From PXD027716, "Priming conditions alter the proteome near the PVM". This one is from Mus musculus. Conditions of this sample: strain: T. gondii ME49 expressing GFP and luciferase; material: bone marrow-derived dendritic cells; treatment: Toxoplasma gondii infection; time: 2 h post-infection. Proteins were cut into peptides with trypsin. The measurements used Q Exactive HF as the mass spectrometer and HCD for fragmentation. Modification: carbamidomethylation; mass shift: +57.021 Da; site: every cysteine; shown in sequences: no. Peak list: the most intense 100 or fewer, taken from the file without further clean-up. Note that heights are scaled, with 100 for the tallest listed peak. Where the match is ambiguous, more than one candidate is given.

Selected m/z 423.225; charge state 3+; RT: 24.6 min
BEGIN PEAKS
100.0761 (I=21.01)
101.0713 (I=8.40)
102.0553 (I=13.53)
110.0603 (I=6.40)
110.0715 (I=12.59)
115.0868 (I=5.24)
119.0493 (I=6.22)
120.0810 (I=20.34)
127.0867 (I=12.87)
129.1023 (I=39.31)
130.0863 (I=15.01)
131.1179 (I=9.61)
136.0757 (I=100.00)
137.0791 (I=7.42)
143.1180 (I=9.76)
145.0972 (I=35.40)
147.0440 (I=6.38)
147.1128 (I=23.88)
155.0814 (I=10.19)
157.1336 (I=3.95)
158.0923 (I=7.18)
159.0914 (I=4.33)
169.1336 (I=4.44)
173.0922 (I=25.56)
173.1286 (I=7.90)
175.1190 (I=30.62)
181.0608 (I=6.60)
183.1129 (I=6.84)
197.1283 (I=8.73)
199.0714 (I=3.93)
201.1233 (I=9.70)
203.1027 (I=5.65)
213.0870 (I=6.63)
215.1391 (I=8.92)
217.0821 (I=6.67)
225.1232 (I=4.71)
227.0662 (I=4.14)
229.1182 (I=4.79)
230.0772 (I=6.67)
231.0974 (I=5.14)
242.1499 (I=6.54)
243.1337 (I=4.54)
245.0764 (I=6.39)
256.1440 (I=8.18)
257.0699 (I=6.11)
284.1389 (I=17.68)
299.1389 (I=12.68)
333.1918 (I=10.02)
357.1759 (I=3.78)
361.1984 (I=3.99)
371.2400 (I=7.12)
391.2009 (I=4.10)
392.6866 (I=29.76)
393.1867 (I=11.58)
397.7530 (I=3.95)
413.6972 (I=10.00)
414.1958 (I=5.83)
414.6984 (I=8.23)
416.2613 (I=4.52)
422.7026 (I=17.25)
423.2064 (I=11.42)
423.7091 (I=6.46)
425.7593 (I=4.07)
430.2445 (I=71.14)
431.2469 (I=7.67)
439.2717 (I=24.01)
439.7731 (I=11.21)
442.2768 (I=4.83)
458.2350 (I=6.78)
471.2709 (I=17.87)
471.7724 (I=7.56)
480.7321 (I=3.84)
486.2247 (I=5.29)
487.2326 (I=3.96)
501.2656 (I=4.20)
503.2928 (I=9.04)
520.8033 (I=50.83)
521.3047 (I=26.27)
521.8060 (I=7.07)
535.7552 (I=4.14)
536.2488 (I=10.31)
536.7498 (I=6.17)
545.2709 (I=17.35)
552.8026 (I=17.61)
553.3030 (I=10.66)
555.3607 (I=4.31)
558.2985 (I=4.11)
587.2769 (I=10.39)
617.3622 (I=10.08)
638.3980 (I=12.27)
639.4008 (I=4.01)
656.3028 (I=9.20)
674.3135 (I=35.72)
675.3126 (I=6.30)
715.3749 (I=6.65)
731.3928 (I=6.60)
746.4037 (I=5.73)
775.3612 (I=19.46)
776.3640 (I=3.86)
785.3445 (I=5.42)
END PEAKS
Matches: {"YYM[+15.9949]RPVAPVR": "99%"}
Calculated mass: 1266.6543 Da
Matched intensity: 31%
Bonds covered: 7 of 9
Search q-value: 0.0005
Residues the ladder does not order: P5-V6, P8-V9
Peak identities: 136.0757 Imm-Y | 520.8033 y9-CH4SO 2+ | 175.1190 y1 | 521.3047 y9-CH4SO 2+ isotope | 439.2717 y8-CH4SO 2+ | 471.2709 y8 2+ | 552.8026 y9 2+ | 299.1389 a2 | 638.3980 y6 | 439.7731 y8-CH4SO 2+ isotope | 553.3030 y9 2+ isotope | 413.6972 b6 2+ | 471.7724 y8 2+ isotope | 137.0791 Imm-Y isotope | 158.0923 y1-NH3 | 371.2400 y3 | 521.8060 y9-CH4SO 2+ 2nd isotope | 414.1958 b6 2+ isotope | 442.2768 y4 | 639.4008 y6 isotope | 397.7530 y7 2+